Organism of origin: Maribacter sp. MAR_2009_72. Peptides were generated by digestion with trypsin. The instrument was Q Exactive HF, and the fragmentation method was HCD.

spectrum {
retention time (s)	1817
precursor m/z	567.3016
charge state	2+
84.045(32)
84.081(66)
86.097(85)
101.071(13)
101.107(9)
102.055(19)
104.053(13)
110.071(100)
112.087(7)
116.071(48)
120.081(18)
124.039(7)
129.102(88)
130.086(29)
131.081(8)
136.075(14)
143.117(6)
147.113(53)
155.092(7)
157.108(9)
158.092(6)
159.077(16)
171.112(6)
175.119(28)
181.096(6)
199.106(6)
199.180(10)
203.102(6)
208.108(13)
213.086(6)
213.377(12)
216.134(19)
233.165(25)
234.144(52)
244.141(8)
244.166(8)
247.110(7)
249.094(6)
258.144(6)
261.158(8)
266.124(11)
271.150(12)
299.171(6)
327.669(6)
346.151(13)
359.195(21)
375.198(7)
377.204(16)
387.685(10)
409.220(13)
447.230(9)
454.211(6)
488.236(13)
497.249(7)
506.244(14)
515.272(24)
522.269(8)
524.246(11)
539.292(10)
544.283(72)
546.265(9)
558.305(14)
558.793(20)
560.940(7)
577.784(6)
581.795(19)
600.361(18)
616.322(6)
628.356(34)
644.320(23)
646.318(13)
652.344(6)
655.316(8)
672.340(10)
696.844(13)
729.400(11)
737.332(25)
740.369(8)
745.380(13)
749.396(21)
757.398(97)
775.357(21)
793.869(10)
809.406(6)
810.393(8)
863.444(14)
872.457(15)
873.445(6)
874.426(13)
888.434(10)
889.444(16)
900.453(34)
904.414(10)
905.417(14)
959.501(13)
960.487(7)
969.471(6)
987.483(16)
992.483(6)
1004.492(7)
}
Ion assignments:
m/z 147.113: y1
m/z 234.144: y2
m/z 377.204: y3
m/z 506.244: y4
m/z 863.444: y7
m/z 271.150: b2
m/z 515.272: b4
m/z 258.144: b4(2+)
m/z 628.356: b5
m/z 757.398: b6
m/z 900.453: b7
m/z 987.483: b8
m/z 129.102: y1-H2O
m/z 130.086: y1-NH3
m/z 216.134: y2-H2O
m/z 359.195: y3-H2O
m/z 488.236: y4-H2O
m/z 740.369: b6-NH3
m/z 969.471: b8-H2O
m/z 600.361: a5
m/z 729.400: a6
m/z 872.457: a7
m/z 558.793: p-NH3(2+)
m/z 84.045: E-H2O immonium
m/z 84.081: K-NH3 immonium
m/z 86.097: L/I immonium
m/z 101.107: K immonium
m/z 102.055: E immonium
m/z 112.087: R-NH3 immonium
m/z 120.081: F immonium
Best hit: RNPFIEE(me)SK [90%]
Molecular formula: C50H80N14O16; Calculated monoisotopic mass: 1132.5877 Da; Precursor mass error: +0.9 ppm; Bond coverage: 6 of 8; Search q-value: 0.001; Neutral mass: 1132.589 Da; Order not shown by the fragments: R1-N2, P3-F4